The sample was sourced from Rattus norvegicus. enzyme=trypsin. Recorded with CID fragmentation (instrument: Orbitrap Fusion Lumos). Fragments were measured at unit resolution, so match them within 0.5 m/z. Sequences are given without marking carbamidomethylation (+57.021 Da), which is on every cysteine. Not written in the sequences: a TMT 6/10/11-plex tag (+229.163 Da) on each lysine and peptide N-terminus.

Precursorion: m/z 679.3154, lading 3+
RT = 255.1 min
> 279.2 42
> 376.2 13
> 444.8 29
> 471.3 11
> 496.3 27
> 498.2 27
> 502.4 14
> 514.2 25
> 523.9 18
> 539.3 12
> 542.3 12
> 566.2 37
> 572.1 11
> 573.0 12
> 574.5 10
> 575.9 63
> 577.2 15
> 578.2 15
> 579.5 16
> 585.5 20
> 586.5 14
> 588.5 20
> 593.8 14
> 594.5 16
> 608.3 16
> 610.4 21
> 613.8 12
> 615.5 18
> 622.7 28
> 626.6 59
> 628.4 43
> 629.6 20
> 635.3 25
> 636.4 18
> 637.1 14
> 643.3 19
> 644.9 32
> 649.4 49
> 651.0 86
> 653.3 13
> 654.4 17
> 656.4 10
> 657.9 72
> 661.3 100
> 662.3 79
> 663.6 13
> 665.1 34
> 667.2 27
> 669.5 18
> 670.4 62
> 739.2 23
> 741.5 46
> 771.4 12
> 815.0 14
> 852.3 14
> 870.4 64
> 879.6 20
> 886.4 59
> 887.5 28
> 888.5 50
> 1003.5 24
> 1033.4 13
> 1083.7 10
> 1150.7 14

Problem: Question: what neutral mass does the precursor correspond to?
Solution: 2034.924 Da, from (m/z − 1.00728) × 3.

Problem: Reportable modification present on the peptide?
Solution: None to report.

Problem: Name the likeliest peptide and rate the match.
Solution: DSPVLFDFFEDSEPY, probability 99%

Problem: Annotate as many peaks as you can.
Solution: 279.2 y2 | 502.4 b7(2+) | 575.9 b8(2+) | 610.4 b4-18 or y5 | 628.4 b4 | 649.4 b9(2+) | 739.2 y6 | 741.5 b5 | 771.4 b11(2+) | 815.0 b12(2+) | 870.4 b13-18(2+) or b6-18 | 879.6 b13(2+) | 886.4 y7 | 887.5 y7 isotope | 888.5 b6 | 1003.5 b7 | 1033.4 y8 | 1150.7 b8

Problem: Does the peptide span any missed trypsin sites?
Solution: No site was missed.